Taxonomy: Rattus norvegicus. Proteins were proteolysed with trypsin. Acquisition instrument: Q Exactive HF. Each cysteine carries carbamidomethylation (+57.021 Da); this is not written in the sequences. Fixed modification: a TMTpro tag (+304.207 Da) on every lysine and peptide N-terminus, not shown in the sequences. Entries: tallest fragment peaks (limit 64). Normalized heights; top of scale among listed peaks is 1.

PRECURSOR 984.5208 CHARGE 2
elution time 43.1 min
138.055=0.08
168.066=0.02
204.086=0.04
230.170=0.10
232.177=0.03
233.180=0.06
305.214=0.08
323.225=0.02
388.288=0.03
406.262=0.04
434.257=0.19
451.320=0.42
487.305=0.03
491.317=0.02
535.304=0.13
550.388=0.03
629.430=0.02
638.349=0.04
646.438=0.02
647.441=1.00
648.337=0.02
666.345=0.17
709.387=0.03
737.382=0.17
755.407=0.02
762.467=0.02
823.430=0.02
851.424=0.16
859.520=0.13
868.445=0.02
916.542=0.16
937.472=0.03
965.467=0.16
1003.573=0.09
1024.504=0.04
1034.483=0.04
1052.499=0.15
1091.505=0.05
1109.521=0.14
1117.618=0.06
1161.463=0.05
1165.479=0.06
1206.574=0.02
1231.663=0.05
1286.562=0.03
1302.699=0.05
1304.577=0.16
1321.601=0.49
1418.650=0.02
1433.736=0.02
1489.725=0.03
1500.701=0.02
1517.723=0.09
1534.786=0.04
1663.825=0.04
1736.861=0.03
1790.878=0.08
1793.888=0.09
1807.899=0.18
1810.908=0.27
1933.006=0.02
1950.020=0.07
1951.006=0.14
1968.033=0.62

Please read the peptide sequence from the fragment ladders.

The uncharged mass of the precursor at m/z 984.5208 (2+) is 1967.027 Da.

With water plus a proton (19.018) as the starting point, the y ladder from the C-terminus reads:
y1 451.320: +432.302 = K(+304.21)
y2 550.388: +99.068 = V
y3 647.441: +97.053 = P
y4 762.467: +115.026 = D
y5 859.520: +97.053 = P
y6 916.542: +57.022 = G
y7 1003.573: +87.031 = S
y8 1117.618: +114.045 = N
y9 1231.663: +114.045 = N
y10 1302.699: +71.036 = A
y11 1433.736: +131.037 = M
y12 1534.786: +101.050 = T
From the final y ion to the full peptide (MH+): 433.25 = E with the terminal +304.21

We read the b series from the N-terminus, starting from a proton (1.007):
b1 434.257: +433.250 = E with the terminal +304.21
b2 535.304: +101.047 = T
b3 666.345: +131.041 = M
b4 737.382: +71.037 = A
b5 851.424: +114.042 = N
b6 965.467: +114.043 = N
b7 1052.499: +87.032 = S
b8 1109.521: +57.022 = G
b9 1206.574: +97.053 = P
b10 1321.601: +115.027 = D
b11 1418.650: +97.049 = P
b12 1517.723: +99.073 = V
(MH+ - H2O) less the final b ion: 432.30 = K(+304.21)

The peptide assignment is ETMANNSGPDPVK, for which the calculated mass is 1967.028 Da.

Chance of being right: 0.99
What each peak is:
647.441  y3
1968.033  precursor
1321.601  b10
451.320  y1
434.257  b1
737.382  b4
666.345  b3
1304.577  b10-NH3
916.542  y6
965.467  b6
851.424  b5
1052.499  b7
1109.521  b8
859.520  y5
535.304  b2
1517.723  b12
1003.573  y7
305.214  intact tag
1117.618  y8
1231.663  y9
1091.505  b8-H2O
1302.699  y10
638.349  a3
1034.483  b7-H2O
1024.504  a7
1534.786  y12
406.262  a1
937.472  a6
709.387  a4
1489.725  a12
550.388  y2
762.467  y4
1500.701  b12-NH3
1433.736  y11
629.430  y3-H2O
823.430  a5
648.337  b3-H2O
1418.650  b11
1206.574  b9